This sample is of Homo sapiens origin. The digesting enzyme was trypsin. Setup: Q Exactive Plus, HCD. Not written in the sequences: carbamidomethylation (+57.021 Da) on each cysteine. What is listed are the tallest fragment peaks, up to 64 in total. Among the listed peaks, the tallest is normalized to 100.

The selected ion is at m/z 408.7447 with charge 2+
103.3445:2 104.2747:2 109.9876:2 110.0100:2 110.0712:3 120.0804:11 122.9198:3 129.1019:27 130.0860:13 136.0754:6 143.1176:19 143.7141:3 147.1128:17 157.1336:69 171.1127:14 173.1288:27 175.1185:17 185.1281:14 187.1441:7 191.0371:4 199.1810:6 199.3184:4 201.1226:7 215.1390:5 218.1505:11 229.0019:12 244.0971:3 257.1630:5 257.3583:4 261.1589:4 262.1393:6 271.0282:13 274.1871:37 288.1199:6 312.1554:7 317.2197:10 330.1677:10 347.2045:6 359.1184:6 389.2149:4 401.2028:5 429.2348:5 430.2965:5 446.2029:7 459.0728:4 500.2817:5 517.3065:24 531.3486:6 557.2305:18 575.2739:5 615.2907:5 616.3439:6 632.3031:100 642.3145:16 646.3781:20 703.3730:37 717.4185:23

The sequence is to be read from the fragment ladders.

Precursor m/z = 408.7447, charge = 2+, neutral mass = 815.475 Da.

y ladder (C-terminus first), start = water + proton (19.018):
y1 147.1128: +128.0950 = K
y2 218.1505: +71.0377 = A
y3 317.2197: +99.0692 = V
y4 430.2965: +113.0768 = L/I
y5 531.3486: +101.0521 = T
y6 646.3781: +115.0295 = D
y7 717.4185: +71.0404 = A
Last y ion to MH+: 99.06 = V

The sequence assigned to this spectrum is VADTIVAK, and its computed mass is 815.475 Da. The masses do not tell L from I, so that choice is not read from the ladders.

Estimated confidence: confident
Annotation:
y1-H2O	129.1019
y1-NH3	130.0860
a2	143.1176
y1	147.1128
b2	171.1127
y2-NH3	201.1226
y2	218.1505
internal-ADT	288.1199
internal-DTI-H2O	312.1554
y3	317.2197
internal-DTI	330.1677
internal-ADTI	401.2028
internal-DTIV	429.2348
y4	430.2965
y5	531.3486
y6	646.3781
y7	717.4185